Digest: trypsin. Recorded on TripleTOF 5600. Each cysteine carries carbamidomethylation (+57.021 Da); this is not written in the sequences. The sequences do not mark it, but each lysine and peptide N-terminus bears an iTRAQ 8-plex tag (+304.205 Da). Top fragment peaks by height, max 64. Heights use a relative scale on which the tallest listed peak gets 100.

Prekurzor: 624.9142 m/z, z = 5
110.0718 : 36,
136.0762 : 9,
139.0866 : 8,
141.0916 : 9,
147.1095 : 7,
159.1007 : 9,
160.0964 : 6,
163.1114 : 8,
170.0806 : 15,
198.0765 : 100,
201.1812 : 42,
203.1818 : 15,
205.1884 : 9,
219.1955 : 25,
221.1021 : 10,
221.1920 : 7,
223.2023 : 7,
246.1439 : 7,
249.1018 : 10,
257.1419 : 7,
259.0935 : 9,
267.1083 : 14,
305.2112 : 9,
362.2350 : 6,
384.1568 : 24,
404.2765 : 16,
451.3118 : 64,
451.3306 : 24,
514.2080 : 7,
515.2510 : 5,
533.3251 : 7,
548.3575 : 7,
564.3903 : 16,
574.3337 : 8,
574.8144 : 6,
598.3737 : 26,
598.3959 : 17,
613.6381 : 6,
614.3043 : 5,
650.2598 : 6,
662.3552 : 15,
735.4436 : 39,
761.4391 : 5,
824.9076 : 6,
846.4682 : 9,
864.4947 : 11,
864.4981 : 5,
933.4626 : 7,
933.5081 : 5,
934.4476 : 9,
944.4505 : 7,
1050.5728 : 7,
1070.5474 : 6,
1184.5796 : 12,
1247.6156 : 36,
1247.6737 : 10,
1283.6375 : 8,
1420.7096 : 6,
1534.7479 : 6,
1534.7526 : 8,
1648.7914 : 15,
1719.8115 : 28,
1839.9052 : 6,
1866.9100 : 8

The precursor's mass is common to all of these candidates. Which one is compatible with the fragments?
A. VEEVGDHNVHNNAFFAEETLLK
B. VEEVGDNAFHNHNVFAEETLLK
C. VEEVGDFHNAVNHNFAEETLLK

A; VEEVGDHNVHNNAFFAEETLLK.

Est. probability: 99%
Assignments: y(1) 451.3118; y(2) 564.3903; b(1) 404.2765; b(2) 533.3251; b(3) 662.3552; b(4) 761.4391; b(6) 933.4626; b(7) 1070.5474; b(8) 1184.5796; b(9) 1283.6375; b(10) 1420.7096; b(11) 1534.7526; b(12) 1648.7914; b(12)^2 824.9076; b(13) 1719.8115; b(14) 1866.9100; H immonium 110.0718; tag ion 305.2112